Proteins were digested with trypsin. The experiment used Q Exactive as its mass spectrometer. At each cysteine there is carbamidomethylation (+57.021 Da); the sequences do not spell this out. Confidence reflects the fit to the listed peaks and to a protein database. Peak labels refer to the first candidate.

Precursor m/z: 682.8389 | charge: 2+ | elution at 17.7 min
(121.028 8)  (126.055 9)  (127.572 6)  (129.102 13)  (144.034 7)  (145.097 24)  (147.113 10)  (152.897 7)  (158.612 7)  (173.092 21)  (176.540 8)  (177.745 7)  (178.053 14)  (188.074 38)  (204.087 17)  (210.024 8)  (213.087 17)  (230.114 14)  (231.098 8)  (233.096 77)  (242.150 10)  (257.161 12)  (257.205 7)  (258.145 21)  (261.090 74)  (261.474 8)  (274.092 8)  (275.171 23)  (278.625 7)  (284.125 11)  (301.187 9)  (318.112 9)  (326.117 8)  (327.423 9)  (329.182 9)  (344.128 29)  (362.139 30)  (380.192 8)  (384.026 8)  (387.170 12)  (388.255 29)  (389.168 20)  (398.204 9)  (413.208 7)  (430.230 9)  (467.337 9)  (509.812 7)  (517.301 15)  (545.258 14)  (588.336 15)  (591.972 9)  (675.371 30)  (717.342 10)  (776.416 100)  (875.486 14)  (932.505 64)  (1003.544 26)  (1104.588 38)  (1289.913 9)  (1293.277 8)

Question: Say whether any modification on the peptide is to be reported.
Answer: No, nothing to report.

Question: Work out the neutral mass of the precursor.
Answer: It is 1363.663 Da, since (m/z − 1.00728) × 2 gives that value.

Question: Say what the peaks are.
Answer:
m/z 147.113: y1 +K
m/z 275.171: y2 +Q
m/z 388.255: y3 +I
m/z 517.301: y4 +E
m/z 588.336: y5 +A
m/z 675.371: y6 +S
m/z 776.416: y7 +T
m/z 875.486: y8 +V
m/z 932.505: y9 +G
m/z 1003.544: y10 +A
m/z 1104.588: y11 +T
m/z 261.090: b2 +ME
m/z 362.139: b3 +T
m/z 129.102: y1-H2O
m/z 257.161: y2-H2O
m/z 258.145: y2-NH3
m/z 329.182: y6-H2O 2+
m/z 344.128: b3-H2O
m/z 233.096: a2
m/z 145.097: TA-CO internal
m/z 173.092: TA internal
m/z 213.087: ET-H2O internal
m/z 230.114: TAG internal
m/z 231.098: ET internal
m/z 242.150: IQ internal
m/z 389.168: TSAE internal

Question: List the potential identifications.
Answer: METAGVTSAEIQK
Probability: 0.99

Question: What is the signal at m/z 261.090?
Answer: Assignment for m/z 261.090: b2, i.e. the first 2 residues (ME), charge 1+.

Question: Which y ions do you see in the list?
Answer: y1, y2, y3, y4, y5, y6, y7, y8, y9, y10 and y11.

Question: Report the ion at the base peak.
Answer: The ion at m/z 776.416 is y7, corresponding to the last 7 residues (TSAEIQK), charge 1+.

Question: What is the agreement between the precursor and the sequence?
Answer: m/z (calc) = 682.8399; error = -1.5 ppm.